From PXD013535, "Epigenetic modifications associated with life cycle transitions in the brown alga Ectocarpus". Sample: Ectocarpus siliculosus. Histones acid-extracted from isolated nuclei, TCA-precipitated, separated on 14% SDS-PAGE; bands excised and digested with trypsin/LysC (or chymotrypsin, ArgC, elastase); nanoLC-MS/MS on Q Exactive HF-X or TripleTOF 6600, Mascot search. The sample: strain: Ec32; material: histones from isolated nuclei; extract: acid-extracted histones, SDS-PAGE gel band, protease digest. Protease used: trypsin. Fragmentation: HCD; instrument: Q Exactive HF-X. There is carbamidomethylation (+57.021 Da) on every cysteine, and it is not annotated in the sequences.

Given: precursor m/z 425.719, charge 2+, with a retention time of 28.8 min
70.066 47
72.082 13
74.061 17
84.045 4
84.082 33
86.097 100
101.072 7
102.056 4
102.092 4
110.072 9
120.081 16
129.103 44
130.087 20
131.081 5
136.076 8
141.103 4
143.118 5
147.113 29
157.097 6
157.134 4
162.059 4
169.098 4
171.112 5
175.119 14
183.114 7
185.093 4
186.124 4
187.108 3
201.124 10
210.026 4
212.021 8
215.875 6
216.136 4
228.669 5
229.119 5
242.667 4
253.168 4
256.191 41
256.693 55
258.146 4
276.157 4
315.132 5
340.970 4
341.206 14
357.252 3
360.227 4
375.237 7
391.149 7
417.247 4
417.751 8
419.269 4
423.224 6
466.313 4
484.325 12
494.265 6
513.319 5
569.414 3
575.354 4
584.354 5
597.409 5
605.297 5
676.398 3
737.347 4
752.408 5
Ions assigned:
147.11  y1
276.16  y2
423.22  y3
494.27  y4
737.35  y6
229.12  b2
129.10  y1-H2O
130.09  y1-NH3
258.15  y2-H2O
605.30  y5-NH3
201.12  a2
315.13  DQA internal
84.05  imm(E-H2O)
84.08  imm(K-NH3)
86.10  imm(L/I)
101.07  imm(Q)
102.06  imm(E)
120.08  imm(F)
Sequence: LDQAFEK
Probability: 99%
Other possibilities: -
Modified residues: none
Chemical formula: C38H59N9O13
Theoretical neutral mass: 849.4232 Da
Share of listed intensity explained: 43%
Cleavages seen: 6 of 6
Looks chimeric with: IRITLTSKNVK [z=3] - y3 360.23, b4 484.33, y5 575.35, b5 597.41, y6 676.40